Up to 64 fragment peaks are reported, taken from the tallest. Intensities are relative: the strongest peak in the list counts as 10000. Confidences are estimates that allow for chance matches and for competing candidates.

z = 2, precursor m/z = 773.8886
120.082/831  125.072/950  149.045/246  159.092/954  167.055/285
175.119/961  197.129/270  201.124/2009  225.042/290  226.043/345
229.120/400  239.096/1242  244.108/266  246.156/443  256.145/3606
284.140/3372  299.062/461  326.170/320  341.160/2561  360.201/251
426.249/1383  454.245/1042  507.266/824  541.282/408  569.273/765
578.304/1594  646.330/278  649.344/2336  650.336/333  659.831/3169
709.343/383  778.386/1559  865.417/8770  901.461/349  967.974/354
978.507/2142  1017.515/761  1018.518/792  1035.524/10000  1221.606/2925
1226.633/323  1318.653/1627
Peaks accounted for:
120.082 Imm-F
159.092 Imm-W
175.119 y1
201.124 a2
229.120 b2
244.108 int(WG)
246.156 y2
256.145 int(PW-28)
284.140 int(PW)
326.170 b3
341.160 int(PWG)
360.201 y3
454.245 int(LPWG)
507.266 y4
569.273 b5
578.304 y5
649.344 y6
659.831 y12^2
778.386 y7
865.417 y8
978.507 y9
1017.515 y10-18
1018.518 y10-18 isotope
1035.524 y10
1221.606 y11
1318.653 y12
Peptide call: DLPWGISEAAFNAR
Reliability: very strong, 99%
Precursor mass error: +3.3 ppm
Bonds covered: 12 of 13
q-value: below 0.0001
From protein: Cyclic beta 1-2 glucan synthetase (BruAb1_0108, Q57FR0)
Location: 1388-1401

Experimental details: Sample organism: Brucella abortus. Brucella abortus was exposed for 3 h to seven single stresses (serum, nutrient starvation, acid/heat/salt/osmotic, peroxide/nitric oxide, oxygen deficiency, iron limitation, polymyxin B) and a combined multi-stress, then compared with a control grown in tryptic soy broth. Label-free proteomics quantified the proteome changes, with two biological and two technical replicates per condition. Sample details: strain: 104-M; material: cells. The enzyme used for digestion was trypsin. MS/MS acquired on Q Exactive.